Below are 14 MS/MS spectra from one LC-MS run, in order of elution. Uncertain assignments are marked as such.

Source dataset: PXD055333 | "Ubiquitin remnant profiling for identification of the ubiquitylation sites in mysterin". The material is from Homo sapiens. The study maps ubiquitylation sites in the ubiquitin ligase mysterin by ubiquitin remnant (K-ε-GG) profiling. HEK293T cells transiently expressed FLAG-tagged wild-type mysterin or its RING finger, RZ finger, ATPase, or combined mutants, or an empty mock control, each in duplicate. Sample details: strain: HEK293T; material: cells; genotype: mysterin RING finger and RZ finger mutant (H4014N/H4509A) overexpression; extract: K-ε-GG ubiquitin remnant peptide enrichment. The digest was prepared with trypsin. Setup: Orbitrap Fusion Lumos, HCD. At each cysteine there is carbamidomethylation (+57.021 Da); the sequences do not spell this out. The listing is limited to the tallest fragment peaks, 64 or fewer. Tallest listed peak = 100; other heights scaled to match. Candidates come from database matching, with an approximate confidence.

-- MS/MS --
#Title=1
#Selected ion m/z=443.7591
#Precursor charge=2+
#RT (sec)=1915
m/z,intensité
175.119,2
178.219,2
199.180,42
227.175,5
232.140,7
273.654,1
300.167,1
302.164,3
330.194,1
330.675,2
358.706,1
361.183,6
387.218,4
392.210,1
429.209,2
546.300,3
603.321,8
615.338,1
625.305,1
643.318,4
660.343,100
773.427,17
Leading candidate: LIGK(+114.04)EGR - 99%
Theoretical neutral mass: 885.5032 Da
Peak labels: 175.119 -> y1; 232.140 -> y2; 361.183 -> y3; 603.321 -> y4; 302.164 -> y4(2+); 660.343 -> y5; 330.675 -> y5(2+); 773.427 -> y6; 387.218 -> y6(2+); 227.175 -> b2; 643.318 -> y5-17; 199.180 -> a2; 300.167 -> internal-GK(+114.04); 429.209 -> internal-GK(+114.04)E

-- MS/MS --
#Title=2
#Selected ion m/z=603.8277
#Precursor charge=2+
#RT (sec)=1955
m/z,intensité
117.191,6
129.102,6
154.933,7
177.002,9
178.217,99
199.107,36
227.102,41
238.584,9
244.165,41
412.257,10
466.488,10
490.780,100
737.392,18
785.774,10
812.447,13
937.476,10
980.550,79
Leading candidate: PEPAK(+114.04)SAPAPK - 90%
Theoretical neutral mass: 1205.6404 Da
Peak labels: 244.165 -> y2; 412.257 -> y4; 812.447 -> y7; 980.550 -> y9; 490.780 -> y9(2+); 227.102 -> b2; 129.102 -> y1-18; 199.107 -> a2

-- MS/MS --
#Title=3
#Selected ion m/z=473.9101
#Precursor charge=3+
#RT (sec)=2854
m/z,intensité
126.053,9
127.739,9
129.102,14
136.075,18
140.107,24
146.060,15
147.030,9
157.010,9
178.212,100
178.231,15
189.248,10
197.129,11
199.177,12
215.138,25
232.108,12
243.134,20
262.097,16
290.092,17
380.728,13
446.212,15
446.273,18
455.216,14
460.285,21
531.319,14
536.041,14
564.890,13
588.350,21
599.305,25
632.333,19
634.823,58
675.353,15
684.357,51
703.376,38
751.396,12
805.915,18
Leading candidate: LEELTMDGAK(+114.04)AK - 80%; alternatively LEELTMDGAKAK(+114.04) - 10%
Positional isomers that this scan does not fully resolve.
Peak labels (first sequence): 460.285 -> y3; 531.319 -> y4; 588.350 -> y5; 703.376 -> y6; 243.134 -> b2; 129.102 -> y1-18; 215.138 -> a2

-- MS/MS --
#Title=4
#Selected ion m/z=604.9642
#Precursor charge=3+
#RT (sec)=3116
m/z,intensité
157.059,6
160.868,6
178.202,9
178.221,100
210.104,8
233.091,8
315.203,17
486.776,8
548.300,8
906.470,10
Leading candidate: YNSQTAK(+114.04)DSIFEPAK - 60%
Peak labels: 315.203 -> y3; 906.470 -> y8

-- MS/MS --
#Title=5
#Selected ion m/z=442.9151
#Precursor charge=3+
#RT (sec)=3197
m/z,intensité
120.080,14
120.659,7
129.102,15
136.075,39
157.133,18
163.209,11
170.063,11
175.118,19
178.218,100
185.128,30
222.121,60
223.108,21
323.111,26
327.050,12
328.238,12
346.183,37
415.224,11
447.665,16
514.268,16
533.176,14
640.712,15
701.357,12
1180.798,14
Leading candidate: LALK(+114.04)CLAPGGGR - 90%
Theoretical neutral mass: 1325.7238 Da
Peak labels: 175.118 -> y1; 346.183 -> y4; 222.121 -> y5(2+); 514.268 -> y6; 185.128 -> b2; 157.133 -> a2

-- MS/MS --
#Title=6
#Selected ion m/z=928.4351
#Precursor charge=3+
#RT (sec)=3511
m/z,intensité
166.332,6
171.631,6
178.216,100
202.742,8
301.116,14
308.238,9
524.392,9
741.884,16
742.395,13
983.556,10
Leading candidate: DGQVQCLNCPEPK(+114.04)CPSVATPGQVK - 50%; alternatively DGQVQCLNCPEPKCPSVATPGQVK(+114.04) - 5%
Positional isomers that this scan does not fully resolve.
Peak labels (first sequence): 983.556 -> y10; 741.884 -> y13(2+); 301.116 -> b3

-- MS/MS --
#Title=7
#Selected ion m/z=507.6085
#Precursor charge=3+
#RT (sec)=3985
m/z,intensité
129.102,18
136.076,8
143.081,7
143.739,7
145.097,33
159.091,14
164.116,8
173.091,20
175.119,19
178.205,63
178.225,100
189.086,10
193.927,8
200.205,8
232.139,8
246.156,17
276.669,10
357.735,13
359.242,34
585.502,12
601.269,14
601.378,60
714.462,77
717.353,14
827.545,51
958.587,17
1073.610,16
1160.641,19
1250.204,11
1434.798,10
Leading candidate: ATSTSDMLLK(+114.04)LAR - 99%
Theoretical neutral mass: 1519.8028 Da
Peak labels: 175.119 -> y1; 246.156 -> y2; 359.242 -> y3; 601.378 -> y4; 714.462 -> y5; 357.735 -> y5(2+); 827.545 -> y6; 958.587 -> y7; 1073.610 -> y8; 1160.641 -> y9; 173.091 -> b2; 145.097 -> a2; 189.086 -> internal-TS

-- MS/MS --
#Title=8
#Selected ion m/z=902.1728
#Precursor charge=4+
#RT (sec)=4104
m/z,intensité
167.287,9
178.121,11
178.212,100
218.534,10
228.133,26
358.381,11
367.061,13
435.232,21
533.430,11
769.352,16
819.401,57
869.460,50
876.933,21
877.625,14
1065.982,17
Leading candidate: LNVFK(+114.04)NDQDTWDYTNPNLSGQGDPGSNPNKR - 60%
Peak labels: 869.460 -> y8; 435.232 -> y8(2+); 819.401 -> y16(2+); 1065.982 -> y20(2+); 228.133 -> b2

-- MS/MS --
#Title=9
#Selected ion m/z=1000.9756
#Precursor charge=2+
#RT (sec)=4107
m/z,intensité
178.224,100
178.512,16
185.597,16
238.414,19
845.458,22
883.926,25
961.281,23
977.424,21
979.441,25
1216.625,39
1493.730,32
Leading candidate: SFICNYK(+114.04)EHWFTVR - 90%
Theoretical neutral mass: 1999.9363 Da
Peak labels: 845.458 -> y6; 1216.625 -> y8; 1493.730 -> y10; 883.926 -> y12(2+)

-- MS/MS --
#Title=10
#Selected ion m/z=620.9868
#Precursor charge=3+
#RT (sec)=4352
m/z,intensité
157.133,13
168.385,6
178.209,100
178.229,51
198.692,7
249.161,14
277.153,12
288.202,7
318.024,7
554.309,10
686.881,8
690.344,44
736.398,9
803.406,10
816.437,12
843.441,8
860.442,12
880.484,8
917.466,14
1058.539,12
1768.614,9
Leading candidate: CK(+114.04)LLDVTGGLGTDELR - 90%
Theoretical neutral mass: 1859.9411 Da
Peak labels: 288.202 -> y2; 690.344 -> y6; 860.442 -> y8; 917.466 -> y9; 843.441 -> b6; 1058.539 -> b9

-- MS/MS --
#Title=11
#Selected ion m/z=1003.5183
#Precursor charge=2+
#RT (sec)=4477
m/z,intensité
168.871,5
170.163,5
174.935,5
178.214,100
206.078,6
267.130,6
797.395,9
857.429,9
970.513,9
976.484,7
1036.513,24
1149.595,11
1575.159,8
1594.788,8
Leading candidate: LGELSDK(+114.04)IGSTIDDTISK - 60%
Peak labels: 1036.513 -> y10; 1149.595 -> y11; 797.395 -> y14(2+); 857.429 -> b7; 970.513 -> b8

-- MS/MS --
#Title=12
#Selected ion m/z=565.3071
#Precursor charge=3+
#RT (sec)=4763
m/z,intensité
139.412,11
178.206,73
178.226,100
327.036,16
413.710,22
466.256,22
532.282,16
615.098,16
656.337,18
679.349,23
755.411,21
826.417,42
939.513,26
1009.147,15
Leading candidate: EHLYLVLFFDNKR - 90%
Theoretical neutral mass: 1692.8988 Da
Peak labels: 532.282 -> y4; 679.349 -> y5; 826.417 -> y6; 413.710 -> y6(2+); 656.337 -> b5; 755.411 -> b6

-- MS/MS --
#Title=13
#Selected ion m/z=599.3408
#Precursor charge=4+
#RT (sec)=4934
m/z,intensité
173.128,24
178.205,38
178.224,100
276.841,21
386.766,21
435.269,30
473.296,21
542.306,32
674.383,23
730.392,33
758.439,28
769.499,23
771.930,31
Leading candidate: IHALPESVSIFSLK(+114.04)EIQLQK - 60%
Peak labels: 758.439 -> y6; 674.383 -> y10(2+); 435.269 -> b4; 730.392 -> b7-18

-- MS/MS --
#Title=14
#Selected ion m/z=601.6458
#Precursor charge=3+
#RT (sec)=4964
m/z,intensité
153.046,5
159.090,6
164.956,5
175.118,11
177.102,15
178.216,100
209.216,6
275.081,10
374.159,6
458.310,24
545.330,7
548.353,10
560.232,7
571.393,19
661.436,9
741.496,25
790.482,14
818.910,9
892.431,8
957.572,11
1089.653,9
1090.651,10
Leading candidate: CK(+114.04)DAWASEGLLAVLR - 90%
Theoretical neutral mass: 1801.9145 Da
Peak labels: 175.118 -> y1; 458.310 -> y4; 571.393 -> y5; 741.496 -> y7; 957.572 -> y9; 560.232 -> b9(2+); 159.090 -> Imm-W